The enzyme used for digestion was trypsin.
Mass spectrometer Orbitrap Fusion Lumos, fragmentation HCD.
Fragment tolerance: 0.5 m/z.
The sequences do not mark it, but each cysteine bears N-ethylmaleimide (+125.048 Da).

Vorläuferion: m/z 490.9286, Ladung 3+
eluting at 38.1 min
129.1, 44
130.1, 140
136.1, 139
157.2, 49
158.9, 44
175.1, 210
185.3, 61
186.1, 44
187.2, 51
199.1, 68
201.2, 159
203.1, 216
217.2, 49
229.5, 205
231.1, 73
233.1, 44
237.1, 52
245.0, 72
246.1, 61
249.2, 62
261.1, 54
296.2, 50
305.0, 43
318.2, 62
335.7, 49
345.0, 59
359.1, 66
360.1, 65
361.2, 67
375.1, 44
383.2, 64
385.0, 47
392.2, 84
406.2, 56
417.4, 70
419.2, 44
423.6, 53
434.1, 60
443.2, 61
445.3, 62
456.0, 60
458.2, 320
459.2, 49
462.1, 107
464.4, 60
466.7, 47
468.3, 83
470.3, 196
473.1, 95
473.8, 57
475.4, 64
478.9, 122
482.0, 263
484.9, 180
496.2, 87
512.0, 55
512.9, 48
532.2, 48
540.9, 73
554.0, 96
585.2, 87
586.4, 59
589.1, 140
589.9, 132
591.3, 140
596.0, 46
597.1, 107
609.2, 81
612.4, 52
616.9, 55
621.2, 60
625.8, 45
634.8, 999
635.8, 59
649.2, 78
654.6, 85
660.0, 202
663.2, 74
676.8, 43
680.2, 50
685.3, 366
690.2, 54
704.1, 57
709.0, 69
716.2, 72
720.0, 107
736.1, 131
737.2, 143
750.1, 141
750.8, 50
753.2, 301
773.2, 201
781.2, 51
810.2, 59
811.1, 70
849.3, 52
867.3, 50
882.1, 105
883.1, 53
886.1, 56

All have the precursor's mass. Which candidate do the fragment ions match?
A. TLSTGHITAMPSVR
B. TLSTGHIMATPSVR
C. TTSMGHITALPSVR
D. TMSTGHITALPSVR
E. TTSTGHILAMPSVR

Answer: E

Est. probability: 0.99
Fragment assignments: 175.1 (y1+) | 361.2 (y3+) | 458.2 (y4+) | 589.1 (y5+) | 660.0 (y6+) | 773.2 (y7+) | 591.3 (y11++) | 634.8 (y12++) | 685.3 (y13++) | 203.1 (b2+) | 585.2 (b6+) | 484.9 (precursor-H2O+++) | 459.2 (y4+ 13C)